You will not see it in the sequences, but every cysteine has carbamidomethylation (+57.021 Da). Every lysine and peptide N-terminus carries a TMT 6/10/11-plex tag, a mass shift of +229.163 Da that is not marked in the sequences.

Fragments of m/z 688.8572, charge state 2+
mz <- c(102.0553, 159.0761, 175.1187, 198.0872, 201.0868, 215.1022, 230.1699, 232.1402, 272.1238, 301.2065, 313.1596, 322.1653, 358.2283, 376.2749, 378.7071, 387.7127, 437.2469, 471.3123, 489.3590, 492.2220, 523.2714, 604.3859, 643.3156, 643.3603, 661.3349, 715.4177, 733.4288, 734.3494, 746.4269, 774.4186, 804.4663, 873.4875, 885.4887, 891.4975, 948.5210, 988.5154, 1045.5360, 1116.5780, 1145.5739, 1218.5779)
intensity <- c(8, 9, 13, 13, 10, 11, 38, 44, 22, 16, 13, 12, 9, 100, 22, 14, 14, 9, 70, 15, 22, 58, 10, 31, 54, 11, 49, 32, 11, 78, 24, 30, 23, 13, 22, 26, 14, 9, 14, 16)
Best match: AGIGDIEMEGR - firm
PTMs: only the fixed ones | Intensity explained: 25% | Bonds covered: 7 of 10 | Taxon: Oceanidesulfovibrio marinus | Order not shown by the fragments: G4-D5, I6-E7, M8-E9
Fragment assignments:
175.1187 → y1
232.1402 → y2
492.2220 → y4
734.3494 → y6
301.2065 → b1
358.2283 → b2
471.3123 → b3
643.3603 → b5
885.4887 → b7
1145.5739 → b9
102.0553 → Imm-E
230.1699 → cleaved tag
Likely interfering peptide: ENSTIVDGAGSAEDIK (3+), giving y1 376.2749, y2 489.3590, y3 604.3859, b4 661.3349, y4 733.4288, b5 774.4186, y5 804.4663, b6 873.4875, y6 891.4975, y7 948.5210, b7 988.5154, b8 1045.5360, b9 1116.5780

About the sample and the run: Organism of origin: Oceanidesulfovibrio marinus. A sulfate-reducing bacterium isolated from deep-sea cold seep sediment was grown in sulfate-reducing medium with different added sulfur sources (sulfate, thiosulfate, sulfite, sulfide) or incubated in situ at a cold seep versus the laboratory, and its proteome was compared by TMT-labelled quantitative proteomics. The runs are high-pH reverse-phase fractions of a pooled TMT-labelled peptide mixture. The sample: run type: fraction series; strain: CS1; material: cells. The peptides result from digestion with trypsin. Acquired on Q Exactive Plus with HCD.